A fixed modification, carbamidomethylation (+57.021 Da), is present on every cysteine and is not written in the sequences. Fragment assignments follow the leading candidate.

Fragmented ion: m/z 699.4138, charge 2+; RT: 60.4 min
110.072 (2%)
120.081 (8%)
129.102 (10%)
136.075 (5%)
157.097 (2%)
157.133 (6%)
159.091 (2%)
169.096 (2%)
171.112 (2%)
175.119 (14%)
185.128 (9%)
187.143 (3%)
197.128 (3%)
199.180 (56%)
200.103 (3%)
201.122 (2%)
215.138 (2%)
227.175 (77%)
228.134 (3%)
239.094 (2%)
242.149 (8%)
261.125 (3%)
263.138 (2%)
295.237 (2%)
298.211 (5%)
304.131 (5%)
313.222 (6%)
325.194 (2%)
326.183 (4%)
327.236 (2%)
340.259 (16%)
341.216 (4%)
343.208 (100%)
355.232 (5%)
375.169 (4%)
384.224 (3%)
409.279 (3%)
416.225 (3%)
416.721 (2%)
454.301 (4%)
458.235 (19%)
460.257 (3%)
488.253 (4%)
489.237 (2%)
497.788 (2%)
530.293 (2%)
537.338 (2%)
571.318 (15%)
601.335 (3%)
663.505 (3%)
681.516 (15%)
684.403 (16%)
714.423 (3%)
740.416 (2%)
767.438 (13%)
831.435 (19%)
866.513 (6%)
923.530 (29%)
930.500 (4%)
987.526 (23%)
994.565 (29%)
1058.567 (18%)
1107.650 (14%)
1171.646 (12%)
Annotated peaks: int(GV-CO) 129.102, int(GV) 157.097, int(LA-CO) 157.133, int(PA) 169.096, y1 175.119, int(LA) 185.128, a2 199.180, b2 227.175, int(AGV) 228.134, int(LAG) 242.149, int(M(+15.99)L) 261.125, int(LLA) 298.211, int(GVM(+15.99)) 304.131, y3-NH3 326.183, b3 340.259, int(LAGV) 341.216, y3 343.208, int(LLAG) 355.232, int(AGVM(+15.99)) 375.169, y7-CH4SO++ 384.224, y7++ 416.225, y4 458.235, int(M(+15.99)LLD) 489.237, y5 571.318, y6 684.403, b7 714.423, y7-CH4SO 767.438, y7 831.435, y8-CH4SO 866.513, y9-CH4SO 923.530, y8 930.500, y9 987.526, y10-CH4SO 994.565, y10 1058.567, y11-CH4SO 1107.650, y11 1171.646
Possible peptides:
* LLLAGVM(+15.99)LLDPAR	99%
PTMs: oxidation on M7
Formula: C63H112N16O17S
Monoisotopic mass: 1396.8112 Da
Intensity explained: 86%
Cleavages seen: 10 of 12

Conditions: The digest was prepared with trypsin. Fragment spectra were generated by HCD and measured on Q Exactive.